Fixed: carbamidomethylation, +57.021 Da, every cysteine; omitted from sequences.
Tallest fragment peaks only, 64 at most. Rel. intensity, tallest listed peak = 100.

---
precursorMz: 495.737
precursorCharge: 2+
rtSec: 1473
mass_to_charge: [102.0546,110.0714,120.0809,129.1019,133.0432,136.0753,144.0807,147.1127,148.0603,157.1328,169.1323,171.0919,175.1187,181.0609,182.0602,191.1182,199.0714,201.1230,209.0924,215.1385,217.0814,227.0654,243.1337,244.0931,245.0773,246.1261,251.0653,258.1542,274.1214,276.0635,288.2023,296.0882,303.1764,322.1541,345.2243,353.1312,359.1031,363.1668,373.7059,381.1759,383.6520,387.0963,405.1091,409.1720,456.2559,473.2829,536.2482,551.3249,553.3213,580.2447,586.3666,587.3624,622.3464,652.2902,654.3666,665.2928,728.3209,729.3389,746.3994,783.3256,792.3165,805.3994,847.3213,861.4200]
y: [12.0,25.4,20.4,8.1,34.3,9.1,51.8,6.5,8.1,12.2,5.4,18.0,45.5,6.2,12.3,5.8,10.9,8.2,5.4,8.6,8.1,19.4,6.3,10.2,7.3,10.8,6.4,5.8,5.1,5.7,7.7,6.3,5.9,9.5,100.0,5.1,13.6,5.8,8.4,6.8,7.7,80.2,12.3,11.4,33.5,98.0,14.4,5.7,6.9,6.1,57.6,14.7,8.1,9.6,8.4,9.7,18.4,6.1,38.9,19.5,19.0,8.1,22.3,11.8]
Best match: EDCLQGIR 99%
Modifications: only the fixed ones
Elemental formula: C39H67N13O15S
Calculated mass: 989.4600 Da
Bonds covered: 7 of 7
Observed mass: 989.459 Da
Residues the ladder does not order: none
Fragment assignments:
175.1187 y1
288.2023 y2
345.2243 y3
473.2829 y4
586.3666 y5
746.3994 y6
373.7059 y6²⁺
861.4200 y7
245.0773 b2
405.1091 b3
456.2559 y4-NH3
227.0654 b2-H2O
387.0963 b3-H2O
102.0546 a1
217.0814 a2
246.1261 internal CL-CO
274.1214 internal CL
276.0635 internal DC
133.0432 imm C(cam)

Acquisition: Sample conditions: run type: standard. How were the ions fragmented? By HCD. The sample consists of synthetic peptides.